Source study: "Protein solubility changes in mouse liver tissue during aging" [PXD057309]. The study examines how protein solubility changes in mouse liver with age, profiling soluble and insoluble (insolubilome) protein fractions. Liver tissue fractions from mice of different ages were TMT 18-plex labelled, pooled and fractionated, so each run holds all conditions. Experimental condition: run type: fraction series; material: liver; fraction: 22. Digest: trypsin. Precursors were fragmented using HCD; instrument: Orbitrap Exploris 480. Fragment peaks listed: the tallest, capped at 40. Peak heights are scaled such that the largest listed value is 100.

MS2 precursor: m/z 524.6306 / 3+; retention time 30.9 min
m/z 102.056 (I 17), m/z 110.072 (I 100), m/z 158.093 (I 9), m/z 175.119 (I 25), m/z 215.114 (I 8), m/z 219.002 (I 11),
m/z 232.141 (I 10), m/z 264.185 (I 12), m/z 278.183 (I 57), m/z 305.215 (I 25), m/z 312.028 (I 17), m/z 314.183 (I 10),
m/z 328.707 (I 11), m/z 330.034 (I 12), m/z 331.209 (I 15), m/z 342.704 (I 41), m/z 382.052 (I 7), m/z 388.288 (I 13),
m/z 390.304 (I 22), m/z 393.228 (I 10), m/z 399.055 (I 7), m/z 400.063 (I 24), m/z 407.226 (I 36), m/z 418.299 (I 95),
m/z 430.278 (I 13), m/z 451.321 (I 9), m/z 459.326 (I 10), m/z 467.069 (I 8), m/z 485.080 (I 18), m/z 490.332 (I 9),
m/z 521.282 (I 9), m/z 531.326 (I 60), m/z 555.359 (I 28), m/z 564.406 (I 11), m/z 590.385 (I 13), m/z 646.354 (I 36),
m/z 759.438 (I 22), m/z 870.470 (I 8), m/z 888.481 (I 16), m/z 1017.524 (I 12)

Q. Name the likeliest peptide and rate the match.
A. (tmtpro)-IHEELDTVVGR 0.99

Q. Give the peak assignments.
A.
ion	m/z
y1 +R	175.119
y2 +G	232.141
y3 +V	331.209
y4 +V	430.278
y5 +T	531.326
y6 +D	646.354
y7 +L	759.438
y8 +E	888.481
y9 +E	1017.524
b1 +(tmtpro)-I	418.299
b2 +H	555.359
b2++	278.183
b3++ +E	342.704
b4++ +E	407.226
b6++ +LD	521.282
y1-NH3	158.093
y2-NH3	215.114
y3-NH3	314.183
y8-H2O	870.470
a1	390.304
immonium E	102.056
immonium H	110.072
cleaved tag	305.215